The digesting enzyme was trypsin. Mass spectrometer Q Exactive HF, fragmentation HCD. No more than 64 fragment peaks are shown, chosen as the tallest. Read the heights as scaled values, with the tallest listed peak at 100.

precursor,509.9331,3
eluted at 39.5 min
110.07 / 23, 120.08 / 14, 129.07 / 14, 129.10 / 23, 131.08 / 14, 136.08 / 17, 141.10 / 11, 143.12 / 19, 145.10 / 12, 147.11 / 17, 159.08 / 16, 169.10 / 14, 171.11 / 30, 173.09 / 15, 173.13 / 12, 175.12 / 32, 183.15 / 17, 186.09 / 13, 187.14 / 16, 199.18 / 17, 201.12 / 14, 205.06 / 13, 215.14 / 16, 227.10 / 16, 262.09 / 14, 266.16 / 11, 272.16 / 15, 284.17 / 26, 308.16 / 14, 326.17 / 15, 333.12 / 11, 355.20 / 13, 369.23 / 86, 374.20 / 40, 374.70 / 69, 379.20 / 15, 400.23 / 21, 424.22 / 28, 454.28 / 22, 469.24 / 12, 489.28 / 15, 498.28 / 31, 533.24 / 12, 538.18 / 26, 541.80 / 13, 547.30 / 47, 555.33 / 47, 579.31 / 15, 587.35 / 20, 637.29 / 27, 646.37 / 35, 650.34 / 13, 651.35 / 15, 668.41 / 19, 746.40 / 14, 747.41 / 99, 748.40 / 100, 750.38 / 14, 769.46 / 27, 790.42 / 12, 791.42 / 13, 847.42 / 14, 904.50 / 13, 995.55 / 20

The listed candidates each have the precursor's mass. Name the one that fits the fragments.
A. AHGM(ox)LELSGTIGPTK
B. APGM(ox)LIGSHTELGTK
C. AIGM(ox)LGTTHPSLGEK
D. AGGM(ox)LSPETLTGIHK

Answer: D
The b and y ions that match come to 1 for A, 3 for B, 1 for C and 13 for D.

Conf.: secure, 99%
Interpreted peaks: Imm-H = 110.07, b(2) = 129.07, y(1)-H2O = 129.10, y(1) = 147.11, b(3) = 186.09, internal GGM(ox) = 262.09, y(2)-H2O = 266.16, y(2) = 284.17, b(4) = 333.12, y(4) = 454.28, b(6)-CH4SO = 469.24, y(9)-H2O^2 = 489.28, y(9)^2 = 498.28, b(6) = 533.24, y(10)^2 = 541.80, y(5) = 555.33, y(6) = 668.41, y(7) = 769.46, y(9) = 995.55
Likely also present: SAITVFPQR [z=2] - b(2) = 159.08, y(1) = 175.12, b(3) = 272.16, y(3) = 400.23, y(4) = 547.30, y(5) = 646.37